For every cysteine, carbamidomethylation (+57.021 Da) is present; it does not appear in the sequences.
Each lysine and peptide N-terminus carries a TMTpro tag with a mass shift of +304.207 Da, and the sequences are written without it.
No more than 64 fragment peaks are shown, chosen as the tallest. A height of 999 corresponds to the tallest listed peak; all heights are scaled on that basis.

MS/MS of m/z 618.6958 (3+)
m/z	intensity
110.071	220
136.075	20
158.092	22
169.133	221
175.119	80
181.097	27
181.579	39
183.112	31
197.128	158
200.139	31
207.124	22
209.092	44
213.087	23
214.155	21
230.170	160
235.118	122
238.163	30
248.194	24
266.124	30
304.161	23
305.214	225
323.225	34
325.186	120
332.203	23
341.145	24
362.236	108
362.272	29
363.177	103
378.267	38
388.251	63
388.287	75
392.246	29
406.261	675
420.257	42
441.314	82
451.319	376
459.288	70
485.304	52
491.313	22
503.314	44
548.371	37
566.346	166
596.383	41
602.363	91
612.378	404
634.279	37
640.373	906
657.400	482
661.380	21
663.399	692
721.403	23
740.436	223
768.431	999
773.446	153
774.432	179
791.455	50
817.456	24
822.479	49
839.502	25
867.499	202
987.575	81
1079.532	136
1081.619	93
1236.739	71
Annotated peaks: 110.071 [immonium H], 169.133 [int(VP-CO)], 197.128 [int(VP)], 207.124 [int(PH-CO)], 213.087 [int(PD)], 235.118 [int(PH)], 266.124 [int(HQ)], 305.214 [whole tag], 325.186 [int(QVP)], 332.203 [y3 2+], 341.145 [int(QPD)], 363.177 [int(PHQ)], 378.267 [a1], 406.261 [b1], 451.319 [y1], 485.304 [b2-H2O], 503.314 [b2], 566.346 [y2], 612.378 [a3], 640.373 [b3], 663.399 [y3], 740.436 [a4], 768.431 [b4], 773.446 [y4-H2O], 774.432 [y4-NH3], 791.455 [y4], 839.502 [a5], 867.499 [b5], 987.575 [y6]
Peptide: TPHQVPVQPDK (99%)
Formula: C71[13C]14H138N18[15N]4O23
Theoretical neutral mass: 1853.0656 Da
Precursor error: -0.0 ppm
Intensity explained: 75%
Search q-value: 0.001
Protein: Pre-mRNA cleavage complex 2 protein Pcf11 (Pcf11, G3X9Z4)
Location: 268-278
Species: Mus musculus
Neutral mass: 1853.066 Da
Order not shown by the fragments: P6-V7

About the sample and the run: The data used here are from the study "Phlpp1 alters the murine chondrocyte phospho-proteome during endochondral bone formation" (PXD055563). Taxon: Mus musculus. Sample conditions: material: chondrocytes; extract: total protein (unenriched); fraction: 03. The proteins underwent trypsin digestion. MS used: Orbitrap Fusion Lumos.